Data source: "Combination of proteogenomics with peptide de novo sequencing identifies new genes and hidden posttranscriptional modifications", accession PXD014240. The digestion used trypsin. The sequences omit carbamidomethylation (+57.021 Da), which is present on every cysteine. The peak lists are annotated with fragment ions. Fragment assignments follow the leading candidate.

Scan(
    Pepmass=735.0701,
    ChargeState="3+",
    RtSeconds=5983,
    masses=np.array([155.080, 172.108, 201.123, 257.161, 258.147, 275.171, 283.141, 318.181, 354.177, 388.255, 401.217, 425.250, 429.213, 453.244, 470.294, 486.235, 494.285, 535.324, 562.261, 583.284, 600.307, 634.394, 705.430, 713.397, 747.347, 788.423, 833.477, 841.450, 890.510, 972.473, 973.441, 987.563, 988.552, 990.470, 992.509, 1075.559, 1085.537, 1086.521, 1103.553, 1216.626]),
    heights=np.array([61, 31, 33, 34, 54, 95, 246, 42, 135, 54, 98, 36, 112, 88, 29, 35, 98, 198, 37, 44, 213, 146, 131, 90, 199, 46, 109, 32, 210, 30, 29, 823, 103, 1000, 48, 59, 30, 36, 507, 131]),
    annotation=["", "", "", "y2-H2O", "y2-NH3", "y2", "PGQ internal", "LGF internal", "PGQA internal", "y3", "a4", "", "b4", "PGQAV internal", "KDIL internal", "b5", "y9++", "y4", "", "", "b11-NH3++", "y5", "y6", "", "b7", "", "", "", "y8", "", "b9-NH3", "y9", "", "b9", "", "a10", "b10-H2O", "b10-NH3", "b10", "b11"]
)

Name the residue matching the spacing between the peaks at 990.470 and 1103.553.
Between the peaks lies a gap of 113.083, matching leucine or isoleucine (L/I), for which the residue mass is 113.084.

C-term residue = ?
It is lysine (K).

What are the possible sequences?
1. [Gln->pyro-Glu]-QLGFGNFKDILPGQAVFIQK: confident, 99%

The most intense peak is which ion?
The peak at m/z 990.470 is the ion b9, which here means the first 9 residues (QLGFGNFKD), charge 1+.

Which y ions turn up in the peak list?
y2, y3, y4, y5, y6, y8 and y9.